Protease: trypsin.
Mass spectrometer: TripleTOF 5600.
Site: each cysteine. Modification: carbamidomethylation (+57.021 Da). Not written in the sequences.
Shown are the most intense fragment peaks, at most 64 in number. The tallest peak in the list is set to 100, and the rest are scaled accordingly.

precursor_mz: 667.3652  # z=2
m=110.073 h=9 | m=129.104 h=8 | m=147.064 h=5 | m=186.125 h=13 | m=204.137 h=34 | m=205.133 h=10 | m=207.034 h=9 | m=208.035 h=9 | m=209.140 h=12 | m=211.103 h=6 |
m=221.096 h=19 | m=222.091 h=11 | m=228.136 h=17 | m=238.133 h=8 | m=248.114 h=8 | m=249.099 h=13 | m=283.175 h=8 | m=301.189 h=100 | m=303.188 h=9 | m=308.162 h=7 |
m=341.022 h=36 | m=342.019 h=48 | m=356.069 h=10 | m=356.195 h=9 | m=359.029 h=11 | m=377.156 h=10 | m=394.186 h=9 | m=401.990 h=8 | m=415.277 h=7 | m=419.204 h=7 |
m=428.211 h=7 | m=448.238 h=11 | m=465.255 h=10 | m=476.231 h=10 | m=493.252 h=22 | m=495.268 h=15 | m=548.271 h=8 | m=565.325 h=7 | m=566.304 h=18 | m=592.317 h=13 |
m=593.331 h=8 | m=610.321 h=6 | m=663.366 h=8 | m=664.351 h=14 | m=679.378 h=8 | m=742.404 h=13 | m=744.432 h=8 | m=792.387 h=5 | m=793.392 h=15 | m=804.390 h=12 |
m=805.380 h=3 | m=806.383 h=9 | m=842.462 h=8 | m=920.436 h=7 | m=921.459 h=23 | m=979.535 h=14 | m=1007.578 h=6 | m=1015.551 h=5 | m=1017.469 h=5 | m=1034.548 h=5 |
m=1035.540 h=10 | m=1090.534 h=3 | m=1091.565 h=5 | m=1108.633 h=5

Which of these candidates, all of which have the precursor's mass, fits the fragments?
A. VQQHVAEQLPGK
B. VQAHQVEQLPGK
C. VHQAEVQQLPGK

A, that is, VQQHVAEQLPGK. Tally of matched b and y ions: 9 for A, 6 for B and 4 for C.

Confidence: near certain, 99%
Matched peaks:
y2+: 204.137
y3+: 301.189
y7+: 742.404
b2+: 228.136
b3+: 356.195
b4+: 493.252
b5+: 592.317
b6+: 663.366
b7+: 792.387
y1-H2O+: 129.104
y2-H2O+: 186.125
y3-H2O+: 283.175
b4-NH3+: 476.231
b9-H2O+: 1015.551
internal-QQH: 394.186
imm(H): 110.073